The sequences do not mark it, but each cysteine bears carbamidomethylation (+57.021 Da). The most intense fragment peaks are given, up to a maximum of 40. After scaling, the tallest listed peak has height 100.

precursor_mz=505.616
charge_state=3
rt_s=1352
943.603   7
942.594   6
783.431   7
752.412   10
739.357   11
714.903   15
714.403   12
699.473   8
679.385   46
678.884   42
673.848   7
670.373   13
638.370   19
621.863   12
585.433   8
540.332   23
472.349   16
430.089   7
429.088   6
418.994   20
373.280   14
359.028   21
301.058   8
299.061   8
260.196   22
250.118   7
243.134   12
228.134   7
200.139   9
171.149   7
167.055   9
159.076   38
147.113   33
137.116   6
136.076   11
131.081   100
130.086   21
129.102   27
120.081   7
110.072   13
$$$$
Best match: SANYHDKNIVLLK, probability 99%
PTMs: none
Molecular formula: C68H111N19O20
Calculated mass: 1513.8253 Da
Share of listed intensity explained: 75%
Backbone bonds with an ion: 11 of 12
Stretches of unproven order: D6-K7
Fragment matches: 147.113 [y1], 260.196 [y2], 373.280 [y3], 472.349 [y4], 585.433 [y5], 699.473 [y6], 942.594 [y8], 540.332 [y9++], 621.863 [y10++], 678.884 [y11++], 714.403 [y12++], 159.076 [b2], 129.102 [y1-H2O], 130.086 [y1-NH3], 670.373 [y11-NH3++], 131.081 [a2], 200.139 [internal-NI-CO], 228.134 [internal-NI], 110.072 [immonium H], 136.076 [immonium Y], 679.385 [y11++ M+1], 714.903 [y12++ M+1], 943.603 [y8 M+1]

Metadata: Organism(s): Homo sapiens. The sample: strain: A549; material: cells; treatment: TNF-alpha; extract: FLAG-TNF receptor complex pull-down, in-gel digestion; method: SILAC labelling; fraction: 2. Enzyme: trypsin. Fragmentation = HCD.